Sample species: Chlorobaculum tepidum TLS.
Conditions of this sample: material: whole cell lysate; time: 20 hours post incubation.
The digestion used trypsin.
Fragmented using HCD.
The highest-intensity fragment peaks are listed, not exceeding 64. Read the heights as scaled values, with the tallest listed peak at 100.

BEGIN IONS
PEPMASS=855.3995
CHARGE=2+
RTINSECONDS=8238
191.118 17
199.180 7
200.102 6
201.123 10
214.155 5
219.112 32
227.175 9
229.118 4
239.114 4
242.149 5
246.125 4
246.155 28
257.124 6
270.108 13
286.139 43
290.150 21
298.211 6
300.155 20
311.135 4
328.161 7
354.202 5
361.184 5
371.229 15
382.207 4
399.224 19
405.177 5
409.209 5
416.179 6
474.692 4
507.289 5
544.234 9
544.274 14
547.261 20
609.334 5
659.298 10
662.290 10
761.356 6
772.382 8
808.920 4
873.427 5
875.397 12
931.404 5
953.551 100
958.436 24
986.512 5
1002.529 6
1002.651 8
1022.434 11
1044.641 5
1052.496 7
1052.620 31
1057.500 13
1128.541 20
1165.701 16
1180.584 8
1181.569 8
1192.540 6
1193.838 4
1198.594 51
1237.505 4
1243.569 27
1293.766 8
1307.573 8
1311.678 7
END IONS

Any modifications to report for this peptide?
The answer is yes: oxidation on M8.

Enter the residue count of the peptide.
It contains 15 residues.

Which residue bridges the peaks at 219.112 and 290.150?
The gap comes to 71.038. The residue that fits is alanine (A), residue mass 71.037.

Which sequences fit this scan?
#1 FAALDAVM[Oxidation]NVDWDAR, 99%

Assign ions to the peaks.
a2 (191.118); b2 (219.112); y2 (246.155); b3 (290.150); int(ALD) (300.155); y3 (361.184); y4 (547.261); y5 (662.290); y6 (761.356); y7 (875.397); y8-64 (958.436); y8 (1022.434); y9-64 (1057.500); y10-64 (1128.541); y10 (1192.540); y11-64 (1243.569); y11 (1307.573)
Likely interfering peptide: VADIIPDLTIDNGPEK/2 at m/z 855.45, with b3 (286.139); b4 (399.224); y5 (544.274); y6 (659.298); y7 (772.382); y8 (873.427); y9 (986.512); y11 (1198.594); y12 (1311.678)